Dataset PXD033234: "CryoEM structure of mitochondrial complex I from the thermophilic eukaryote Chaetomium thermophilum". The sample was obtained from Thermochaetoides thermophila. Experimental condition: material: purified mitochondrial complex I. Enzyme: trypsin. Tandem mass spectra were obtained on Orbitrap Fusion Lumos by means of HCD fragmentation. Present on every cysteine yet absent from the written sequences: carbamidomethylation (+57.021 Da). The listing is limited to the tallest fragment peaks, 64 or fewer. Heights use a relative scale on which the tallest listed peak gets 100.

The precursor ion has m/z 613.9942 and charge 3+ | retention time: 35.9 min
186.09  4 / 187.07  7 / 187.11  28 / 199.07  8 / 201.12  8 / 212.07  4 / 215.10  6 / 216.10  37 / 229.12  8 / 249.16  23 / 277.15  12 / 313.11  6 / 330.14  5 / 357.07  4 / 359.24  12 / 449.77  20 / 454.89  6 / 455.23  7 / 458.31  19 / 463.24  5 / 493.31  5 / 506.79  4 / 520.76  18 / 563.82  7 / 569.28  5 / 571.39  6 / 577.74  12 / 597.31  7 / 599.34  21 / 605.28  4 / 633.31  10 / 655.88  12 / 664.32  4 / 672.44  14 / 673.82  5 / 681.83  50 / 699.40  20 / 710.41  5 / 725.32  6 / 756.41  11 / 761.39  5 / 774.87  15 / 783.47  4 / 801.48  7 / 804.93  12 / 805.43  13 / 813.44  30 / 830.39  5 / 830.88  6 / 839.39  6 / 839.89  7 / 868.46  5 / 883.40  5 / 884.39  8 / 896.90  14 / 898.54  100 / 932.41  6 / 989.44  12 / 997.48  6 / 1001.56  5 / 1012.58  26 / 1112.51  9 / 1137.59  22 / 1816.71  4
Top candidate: DVNNSLASLSSRPPNLR (0.90)
Calculated mass: 1838.9599 Da; Precursor error: +0.5 ppm; Explained intensity: 20%; Bond coverage: 6 of 16; Species: Chaetomium thermophilum; Measured neutral mass: 1838.961 Da
Fragment matches: 187.11: a2, 215.10: b2, 563.82: y10^2+, 599.34: y11^2+, 655.88: y12^2+, 699.40: y13^2+, 756.41: y14^2+, 804.93: y15-NH3^2+, 805.43: y15-NH3^2+ iso1, 813.44: y15^2+